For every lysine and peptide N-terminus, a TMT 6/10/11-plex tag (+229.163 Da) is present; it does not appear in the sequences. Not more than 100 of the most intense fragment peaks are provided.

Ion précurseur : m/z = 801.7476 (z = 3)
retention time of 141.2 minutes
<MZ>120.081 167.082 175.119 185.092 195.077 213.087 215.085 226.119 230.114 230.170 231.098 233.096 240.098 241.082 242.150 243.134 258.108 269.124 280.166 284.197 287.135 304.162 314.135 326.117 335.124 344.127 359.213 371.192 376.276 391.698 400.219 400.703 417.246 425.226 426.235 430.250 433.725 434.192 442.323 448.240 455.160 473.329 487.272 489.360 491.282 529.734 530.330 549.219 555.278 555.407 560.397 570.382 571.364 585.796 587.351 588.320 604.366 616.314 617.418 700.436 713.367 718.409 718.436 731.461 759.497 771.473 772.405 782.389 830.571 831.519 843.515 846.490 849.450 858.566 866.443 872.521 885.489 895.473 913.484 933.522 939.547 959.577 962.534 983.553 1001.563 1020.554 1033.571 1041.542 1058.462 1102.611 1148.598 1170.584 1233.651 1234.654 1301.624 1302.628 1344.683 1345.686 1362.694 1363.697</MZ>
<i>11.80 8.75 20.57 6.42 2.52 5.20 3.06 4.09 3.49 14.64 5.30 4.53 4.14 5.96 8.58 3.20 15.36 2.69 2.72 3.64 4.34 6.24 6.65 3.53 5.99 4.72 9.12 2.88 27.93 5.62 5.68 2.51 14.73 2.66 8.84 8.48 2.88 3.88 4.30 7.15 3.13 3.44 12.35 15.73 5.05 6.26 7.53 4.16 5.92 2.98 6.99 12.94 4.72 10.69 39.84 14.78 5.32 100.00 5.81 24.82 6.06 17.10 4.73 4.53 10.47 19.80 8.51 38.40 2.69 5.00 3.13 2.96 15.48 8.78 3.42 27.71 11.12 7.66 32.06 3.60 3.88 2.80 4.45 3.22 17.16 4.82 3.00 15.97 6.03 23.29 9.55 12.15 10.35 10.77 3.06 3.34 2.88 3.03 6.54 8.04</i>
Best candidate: EAGEPSLQEMTETALGILER
Match probability: 0.99
Elemental formula: C99[13C]4H172N25[15N]O37S
Calculated mass: 2402.2202 Da
Mass error: +0.3 ppm
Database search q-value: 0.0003
Species: Drosophila melanogaster
Observed mass: 2402.221 Da
Stretches of unproven order: S6-L7
Explained peaks: internal PS-H2O = 167.08, y1 = 175.12, internal PS = 185.09, internal TE-H2O = 213.09, internal MT-H2O = 215.09, internal QE-CO = 230.11, cleaved tag = 230.17, internal TE = 231.10, internal MT = 233.10, internal QE-H2O = 240.10, internal LQ = 242.15, internal LE = 243.13, internal QE = 258.11, internal LGI = 284.20, y2-NH3 = 287.14, y2 = 304.16, internal EPS = 314.14, b1 = 359.21, internal LQE = 371.19, y3-NH3 = 400.22, y3 = 417.25, internal PSLQ = 426.24, b2 = 430.25, b3 = 487.27, y4 = 530.33, internal PSLQE = 555.28, y5 = 587.35, a4 = 588.32, b4 = 616.31, y6 = 700.44, b5 = 713.37, y7 = 771.47, b6-H2O = 782.39, y8 = 872.52, a7 = 885.49, b7-H2O = 895.47, b7 = 913.48, y9-H2O = 983.55, y9 = 1001.56, b8 = 1041.54, y10 = 1102.61, b9 = 1170.58, y11 = 1233.65, y11 M+1 = 1234.65, b10 = 1301.62, b10 M+1 = 1302.63, y12-H2O = 1344.68, y12-H2O M+1 = 1345.69, y12 = 1362.69, y12 M+1 = 1363.70

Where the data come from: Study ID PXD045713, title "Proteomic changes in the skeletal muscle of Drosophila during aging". Derived from Drosophila melanogaster. Recorded for this sample: run type: fraction series; strain: w1118; material: thorax (skeletal muscle), male; mixed conditions: age 1 week and 8 weeks; fraction: 15. Cleaved with trypsin. Instrument: Orbitrap Fusion (fragmentation by HCD).